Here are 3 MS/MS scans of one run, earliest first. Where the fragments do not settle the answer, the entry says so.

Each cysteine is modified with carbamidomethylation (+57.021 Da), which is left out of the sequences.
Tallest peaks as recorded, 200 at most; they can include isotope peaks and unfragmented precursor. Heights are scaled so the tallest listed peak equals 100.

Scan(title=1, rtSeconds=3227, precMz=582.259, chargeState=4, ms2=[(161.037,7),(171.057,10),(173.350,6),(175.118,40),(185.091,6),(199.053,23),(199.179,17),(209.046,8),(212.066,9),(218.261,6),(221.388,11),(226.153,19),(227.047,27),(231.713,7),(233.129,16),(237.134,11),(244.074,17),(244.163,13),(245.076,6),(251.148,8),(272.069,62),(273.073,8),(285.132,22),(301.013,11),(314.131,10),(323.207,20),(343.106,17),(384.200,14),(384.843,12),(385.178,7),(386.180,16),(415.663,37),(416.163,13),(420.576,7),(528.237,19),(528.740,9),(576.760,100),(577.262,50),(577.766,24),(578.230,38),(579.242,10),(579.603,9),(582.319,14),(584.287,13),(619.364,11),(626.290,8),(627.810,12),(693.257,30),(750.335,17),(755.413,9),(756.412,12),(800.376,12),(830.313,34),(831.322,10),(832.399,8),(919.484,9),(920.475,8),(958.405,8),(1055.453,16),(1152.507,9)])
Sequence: CQ(-nh3)ATFHVEFAPPKHDGACDR
Confidence: fair
Observed mass: 2325.007 Da
Assignments: [(175.118, "y1"), (226.153, "internal PK"), (237.134, "internal HV"), (244.074, "a2"), (245.076, "a2 13C"), (272.069, "b2"), (273.073, "b2 13C"), (285.132, "internal FH"), (323.207, "internal PPK"), (343.106, "b3"), (384.200, "internal FHV"), (384.843, "y10³⁺"), (385.178, "y10³⁺ 13C"), (386.180, "internal TFH"), (415.663, "y7²⁺"), (416.163, "y7²⁺ 13C"), (528.237, "y9²⁺"), (528.740, "y9²⁺ 13C"), (576.760, "y10²⁺"), (577.262, "y10²⁺ 13C"), (577.766, "y10²⁺ 13C2"), (578.230, "y5"), (579.242, "b10-NH3²⁺"), (626.290, "b17³⁺"), (693.257, "y6"), (750.335, "y13²⁺"), (830.313, "y7"), (831.322, "y7 13C"), (958.405, "y8"), (1055.453, "y9"), (1152.507, "y10")]

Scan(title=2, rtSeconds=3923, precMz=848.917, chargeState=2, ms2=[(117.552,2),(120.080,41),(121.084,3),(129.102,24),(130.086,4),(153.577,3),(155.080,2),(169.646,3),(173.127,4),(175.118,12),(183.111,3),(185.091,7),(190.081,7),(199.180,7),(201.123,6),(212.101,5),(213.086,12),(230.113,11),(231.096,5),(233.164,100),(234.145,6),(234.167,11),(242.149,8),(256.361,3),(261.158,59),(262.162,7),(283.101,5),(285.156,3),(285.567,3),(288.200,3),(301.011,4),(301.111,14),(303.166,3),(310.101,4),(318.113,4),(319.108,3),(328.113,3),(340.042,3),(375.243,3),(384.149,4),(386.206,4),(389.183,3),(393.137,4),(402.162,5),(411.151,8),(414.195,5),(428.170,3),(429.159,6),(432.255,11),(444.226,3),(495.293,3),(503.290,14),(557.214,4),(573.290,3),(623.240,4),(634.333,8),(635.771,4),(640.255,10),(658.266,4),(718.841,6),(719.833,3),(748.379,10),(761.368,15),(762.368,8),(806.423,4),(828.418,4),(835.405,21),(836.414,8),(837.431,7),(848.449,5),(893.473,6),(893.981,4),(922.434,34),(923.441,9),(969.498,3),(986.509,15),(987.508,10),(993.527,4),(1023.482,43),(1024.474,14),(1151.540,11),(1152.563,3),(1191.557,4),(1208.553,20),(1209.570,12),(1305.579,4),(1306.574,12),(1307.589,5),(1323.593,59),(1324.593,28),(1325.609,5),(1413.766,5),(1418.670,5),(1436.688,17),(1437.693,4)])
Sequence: FIIN(deam)GQTSSNMAGSLR
Confidence: good
Calculated mass: 1695.8250 Da; Matched intensity: 64%; From protein: Fibronectin type-III domain-containing protein (NITMOv2_3374, A0A0K2GFN6); Observed mass: 1695.819 Da
Assignments: [(120.080, "immonium F"), (121.084, "immonium F 13C"), (173.127, "internal SL-CO"), (175.118, "y1"), (183.111, "internal SL-H2O"), (201.123, "internal SL"), (212.101, "internal QT-H2O"), (230.113, "internal QT"), (233.164, "a2"), (234.167, "a2 13C"), (261.158, "b2"), (262.162, "b2 13C"), (288.200, "y2"), (301.111, "internal N(deam)GQ"), (402.162, "internal N(deam)GQT"), (414.195, "internal IN(deam)GQ"), (432.255, "y4"), (503.290, "y5"), (634.333, "y6"), (718.841, "y14²⁺"), (748.379, "y7"), (835.405, "y8"), (836.414, "y8 13C"), (922.434, "y9"), (923.441, "y9 13C"), (1023.482, "y10"), (1151.540, "y11"), (1208.553, "y12"), (1305.579, "b13-NH3"), (1306.574, "y13-NH3"), (1323.593, "y13"), (1324.593, "y13 13C"), (1418.670, "y14-H2O"), (1436.688, "y14"), (1437.693, "y14 13C")]

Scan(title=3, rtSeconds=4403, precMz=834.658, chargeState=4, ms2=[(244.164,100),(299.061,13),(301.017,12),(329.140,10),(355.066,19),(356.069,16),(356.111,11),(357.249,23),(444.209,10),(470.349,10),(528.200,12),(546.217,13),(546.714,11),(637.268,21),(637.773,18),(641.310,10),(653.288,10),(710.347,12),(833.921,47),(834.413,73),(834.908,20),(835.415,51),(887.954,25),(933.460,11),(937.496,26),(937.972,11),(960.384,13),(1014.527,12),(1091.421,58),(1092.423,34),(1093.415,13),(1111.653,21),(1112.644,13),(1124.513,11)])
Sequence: MAMGHYLDGDVTAVVGTHTHVQTADEQILPK with an M+1 precursor
Confidence: tentative
Observed mass: 3334.603 Da (M+1 peak)
Assignments: [(244.164, "y2"), (357.249, "y3"), (528.200, "b5"), (546.217, "b10²⁺"), (546.714, "b10²⁺ 13C"), (637.268, "b12-H2O²⁺"), (637.773, "b12-H2O²⁺ 13C"), (887.954, "y16²⁺"), (937.496, "y17²⁺"), (1014.527, "y9"), (1091.421, "b10"), (1092.423, "b10 13C")]

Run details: Species of origin: Nitrospira moscoviensis. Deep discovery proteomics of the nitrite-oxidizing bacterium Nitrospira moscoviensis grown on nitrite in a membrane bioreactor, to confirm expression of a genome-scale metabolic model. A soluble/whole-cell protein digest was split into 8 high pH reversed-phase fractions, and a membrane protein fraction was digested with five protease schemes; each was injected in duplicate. Recorded for this sample: run type: fraction series; strain: M-1; genome: NZ_CP011801.1; material: cells; medium: NOB mineral salts medium with nitrite; setting: membrane bioreactor, steady state; extract: soluble protein fraction, high pH reversed-phase fractionated; fraction: high pH fraction 6. Proteolytic enzyme: trypsin. Data acquired on Q Exactive.